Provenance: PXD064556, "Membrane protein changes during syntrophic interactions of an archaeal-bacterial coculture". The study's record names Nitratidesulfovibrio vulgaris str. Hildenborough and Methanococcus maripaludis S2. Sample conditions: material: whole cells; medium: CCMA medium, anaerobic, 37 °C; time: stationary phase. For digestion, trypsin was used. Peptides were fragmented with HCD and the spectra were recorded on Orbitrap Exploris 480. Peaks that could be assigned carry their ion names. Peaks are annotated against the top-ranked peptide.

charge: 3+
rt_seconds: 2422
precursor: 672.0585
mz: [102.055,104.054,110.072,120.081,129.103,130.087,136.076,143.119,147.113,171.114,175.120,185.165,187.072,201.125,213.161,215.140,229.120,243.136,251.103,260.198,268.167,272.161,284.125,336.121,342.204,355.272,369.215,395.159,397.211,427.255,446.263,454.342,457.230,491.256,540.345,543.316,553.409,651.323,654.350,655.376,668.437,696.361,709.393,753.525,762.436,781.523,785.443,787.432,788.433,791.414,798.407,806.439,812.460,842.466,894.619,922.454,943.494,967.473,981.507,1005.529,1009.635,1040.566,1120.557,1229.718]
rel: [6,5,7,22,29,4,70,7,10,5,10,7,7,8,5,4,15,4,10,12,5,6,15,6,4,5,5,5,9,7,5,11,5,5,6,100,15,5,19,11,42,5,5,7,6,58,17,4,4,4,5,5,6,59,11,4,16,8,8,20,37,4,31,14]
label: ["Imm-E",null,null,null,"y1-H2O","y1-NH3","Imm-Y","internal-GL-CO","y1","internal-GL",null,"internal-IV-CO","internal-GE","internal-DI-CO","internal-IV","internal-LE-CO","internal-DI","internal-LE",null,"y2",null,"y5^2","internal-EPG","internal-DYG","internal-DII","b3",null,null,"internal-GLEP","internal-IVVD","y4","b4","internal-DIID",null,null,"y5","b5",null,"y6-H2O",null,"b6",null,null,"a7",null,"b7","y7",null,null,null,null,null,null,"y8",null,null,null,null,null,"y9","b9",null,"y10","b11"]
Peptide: KIIVVDIIDYGLEPGEIK
Confidence: 99%
Other possibilities: none close
Molecular formula: C94H156N20O28 | Calculated mass: 2013.1398 Da | Precursor mass error: +6.9 ppm | Matched intensity: 78% | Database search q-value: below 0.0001 | Protein: Coenzyme F420-reducing hydrogenase delta subunit (fruD, Q6LXG8) | Protein positions: 96-113 | Organism: Methanococcus maripaludis | Observed mass: 2013.154 Da | Residues the ladder does not order: K1-I3, L12-E13, G15-E16